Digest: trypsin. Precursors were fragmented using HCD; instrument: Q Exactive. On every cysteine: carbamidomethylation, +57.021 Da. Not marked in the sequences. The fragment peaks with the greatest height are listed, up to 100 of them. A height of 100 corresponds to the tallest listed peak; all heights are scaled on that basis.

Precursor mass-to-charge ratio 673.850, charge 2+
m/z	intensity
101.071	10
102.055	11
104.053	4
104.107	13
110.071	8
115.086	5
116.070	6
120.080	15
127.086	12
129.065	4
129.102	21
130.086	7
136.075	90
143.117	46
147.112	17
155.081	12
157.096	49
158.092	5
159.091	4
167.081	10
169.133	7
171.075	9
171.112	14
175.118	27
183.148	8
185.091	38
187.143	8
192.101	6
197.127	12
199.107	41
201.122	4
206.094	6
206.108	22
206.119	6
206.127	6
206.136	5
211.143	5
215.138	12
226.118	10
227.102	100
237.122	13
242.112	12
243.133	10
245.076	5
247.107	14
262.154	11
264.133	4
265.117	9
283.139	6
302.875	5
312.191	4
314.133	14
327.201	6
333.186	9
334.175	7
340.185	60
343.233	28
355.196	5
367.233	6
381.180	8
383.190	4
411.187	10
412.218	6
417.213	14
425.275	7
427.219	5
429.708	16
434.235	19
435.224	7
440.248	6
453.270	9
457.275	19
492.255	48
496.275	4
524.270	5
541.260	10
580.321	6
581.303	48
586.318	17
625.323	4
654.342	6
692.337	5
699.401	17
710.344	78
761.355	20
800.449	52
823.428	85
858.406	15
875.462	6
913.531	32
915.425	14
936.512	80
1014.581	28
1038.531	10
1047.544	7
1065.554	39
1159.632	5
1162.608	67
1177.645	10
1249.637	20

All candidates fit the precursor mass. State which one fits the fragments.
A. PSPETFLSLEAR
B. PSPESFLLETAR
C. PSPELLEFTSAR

C, sequence PSPELLEFTSAR. Matches among the b and y ions: 8 for A, 8 for B and 15 for C.

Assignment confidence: 0.99
Peak identities: 102.055 imm E, 120.080 imm F, 157.096 a2, 158.092 y1-NH3, 167.081 b2-H2O, 175.118 y1, 185.091 b2, 264.133 b3-H2O, 314.133 int SPE, 333.186 y3, 340.185 int PEL, 383.190 a4, 411.187 b4, 412.218 y7^2, 427.219 int SPEL, 434.235 y4, 453.270 int PELL, 496.275 a5, 524.270 b5, 581.303 y5, 625.323 y11^2, 692.337 y6-H2O, 710.344 y6, 823.428 y7, 936.512 y8, 1047.544 y9-H2O, 1065.554 y9, 1162.608 y10, 1249.637 y11